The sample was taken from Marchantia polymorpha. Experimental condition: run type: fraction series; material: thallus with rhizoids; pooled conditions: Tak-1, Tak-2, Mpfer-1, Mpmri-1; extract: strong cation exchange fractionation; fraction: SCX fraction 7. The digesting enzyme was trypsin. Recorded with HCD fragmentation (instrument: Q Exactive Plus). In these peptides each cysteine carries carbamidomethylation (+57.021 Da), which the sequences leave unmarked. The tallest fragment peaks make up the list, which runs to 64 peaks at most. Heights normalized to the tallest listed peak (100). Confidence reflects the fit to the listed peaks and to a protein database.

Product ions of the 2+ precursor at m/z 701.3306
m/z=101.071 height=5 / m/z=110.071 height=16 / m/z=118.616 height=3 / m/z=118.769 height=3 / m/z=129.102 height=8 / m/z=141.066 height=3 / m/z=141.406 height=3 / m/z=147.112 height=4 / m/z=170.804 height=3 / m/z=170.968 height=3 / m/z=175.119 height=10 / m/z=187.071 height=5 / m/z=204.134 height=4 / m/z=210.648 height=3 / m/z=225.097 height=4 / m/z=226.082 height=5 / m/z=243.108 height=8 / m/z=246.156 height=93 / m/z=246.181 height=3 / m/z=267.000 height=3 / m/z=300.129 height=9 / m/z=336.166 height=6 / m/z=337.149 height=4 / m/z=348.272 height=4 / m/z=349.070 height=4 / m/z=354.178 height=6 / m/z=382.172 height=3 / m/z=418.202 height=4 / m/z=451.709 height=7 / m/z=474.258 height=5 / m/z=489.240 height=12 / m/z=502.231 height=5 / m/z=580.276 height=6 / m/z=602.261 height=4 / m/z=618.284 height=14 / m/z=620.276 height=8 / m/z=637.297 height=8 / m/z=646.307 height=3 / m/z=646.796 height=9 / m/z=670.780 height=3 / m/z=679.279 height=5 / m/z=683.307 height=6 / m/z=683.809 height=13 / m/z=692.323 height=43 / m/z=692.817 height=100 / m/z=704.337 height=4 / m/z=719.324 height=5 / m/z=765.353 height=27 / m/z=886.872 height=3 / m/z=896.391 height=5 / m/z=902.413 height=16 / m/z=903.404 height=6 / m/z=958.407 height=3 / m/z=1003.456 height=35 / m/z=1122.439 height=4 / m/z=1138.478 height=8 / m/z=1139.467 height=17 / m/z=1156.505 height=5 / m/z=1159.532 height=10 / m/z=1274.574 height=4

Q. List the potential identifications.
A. QNGVTHFEAGDAR (0.99)

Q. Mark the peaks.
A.
a1: 101.071
immonium H: 110.071
y1: 175.119
internal DA: 187.071
b2-H2O: 225.097
b2-NH3: 226.082
b2: 243.108
y2: 246.156
b3: 300.129
b4-NH3: 382.172
y4: 418.202
y8^2: 451.709
y5: 489.240
y9^2: 502.231
y11^2: 580.276
y6: 618.284
b6-NH3: 620.276
b6: 637.297
p-H2O^2: 692.323
p-NH3^2: 692.817
y7: 765.353
b8-NH3: 896.391
y8: 902.413
y9: 1003.456
b11-H2O: 1138.478
b11-NH3: 1139.467
b11: 1156.505
y11: 1159.532

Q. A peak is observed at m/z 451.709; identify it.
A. m/z 451.709 is labelled y8^2, which refers to the last 8 residues (HFEAGDAR), charge 2+.

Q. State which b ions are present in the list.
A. b2, b3, b6 and b11.

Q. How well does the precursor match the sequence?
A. We calculate m/z 701.3289, so the error is +2.4 ppm.

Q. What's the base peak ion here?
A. m/z 692.817 represents p-NH3^2, namely the whole peptide after loss of ammonia.